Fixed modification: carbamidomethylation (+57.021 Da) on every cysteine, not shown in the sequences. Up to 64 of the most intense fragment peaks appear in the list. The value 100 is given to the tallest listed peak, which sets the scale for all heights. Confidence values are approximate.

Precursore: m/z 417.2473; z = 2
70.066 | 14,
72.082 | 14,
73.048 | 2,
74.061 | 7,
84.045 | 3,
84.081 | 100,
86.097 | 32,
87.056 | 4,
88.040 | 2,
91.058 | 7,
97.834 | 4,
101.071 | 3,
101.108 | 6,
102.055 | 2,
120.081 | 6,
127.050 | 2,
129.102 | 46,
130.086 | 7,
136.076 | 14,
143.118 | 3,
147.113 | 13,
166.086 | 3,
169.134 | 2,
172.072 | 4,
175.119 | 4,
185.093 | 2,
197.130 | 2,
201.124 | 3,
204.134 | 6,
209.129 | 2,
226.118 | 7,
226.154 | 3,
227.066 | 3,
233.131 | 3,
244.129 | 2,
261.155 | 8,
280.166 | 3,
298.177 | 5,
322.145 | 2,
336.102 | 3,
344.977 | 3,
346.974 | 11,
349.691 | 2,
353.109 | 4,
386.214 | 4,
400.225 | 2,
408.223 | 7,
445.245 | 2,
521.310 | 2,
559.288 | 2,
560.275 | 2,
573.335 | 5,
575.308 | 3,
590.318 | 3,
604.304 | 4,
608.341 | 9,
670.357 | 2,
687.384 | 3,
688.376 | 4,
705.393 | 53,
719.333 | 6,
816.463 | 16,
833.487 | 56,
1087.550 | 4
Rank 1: KPSLFNK (0.99)
Monoisotopic mass: 832.4807 Da; Intensity explained: 70%; Bonds covered: 6 of 6; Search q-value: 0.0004; Observed mass: 832.480 Da; Order taken from the database: none
Interpreted peaks: imm. P at 70.066, imm. K-NH3 at 84.081, imm. L/I at 86.097, imm. N at 87.056, a1 at 101.108, imm. F at 120.081, y1-H2O at 129.102, y1-NH3 at 130.086, y1 at 147.113, b2-NH3 at 209.129, b2 at 226.154, y2-NH3 at 244.129, y2 at 261.155, int. PSL-H2O at 280.166, int. PSL at 298.177, y3 at 408.223, int. PSLF at 445.245, y4 at 521.310, int. PSLFN at 559.288, b5 at 573.335, y5 at 608.341, b6-NH3 at 670.357, b6 at 687.384, y6-NH3 at 688.376, y6 at 705.393, parent at 833.487

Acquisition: The sample was prepared from Flavobacterium johnsoniae. The sample: strain: CJ1827 (streptomycin-resistant derivative of ATCC 17061); material: cell lysate; medium: Casitone Yeast Extract (CYE); extract: anti-GFP co-immunoprecipitation after DSSO cross-linking. Proteins were cut into peptides with trypsin. Instrument of acquisition: Q Exactive Plus. Fragment peaks have been charge-reduced to 1+ wherever their charge could be determined.